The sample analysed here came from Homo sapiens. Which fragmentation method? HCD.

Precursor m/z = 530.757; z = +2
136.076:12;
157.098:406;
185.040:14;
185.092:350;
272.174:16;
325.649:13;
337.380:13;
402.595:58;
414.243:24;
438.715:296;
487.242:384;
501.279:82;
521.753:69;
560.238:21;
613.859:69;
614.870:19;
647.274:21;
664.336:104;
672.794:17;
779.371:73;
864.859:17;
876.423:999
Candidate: SPPDYSAAPR
Probability: 0.99
PTMs: none | Chemical formula: C46H69N13O16 | Calculated mass: 1059.4985 Da | Intensity explained: 93% | Protein match: Surfactant protein C (SFTPC, P11686) | Position in protein: 12-21
Fragment annotation:
Imm-Y	136.076
a2	157.098
b2	185.092
y2	272.174
y4	414.243
y8++	438.715
y9++	487.242
y5	501.279
parent-H2O++	521.753
b5	560.238
b6	647.274
y6	664.336
y7	779.371
y8	876.423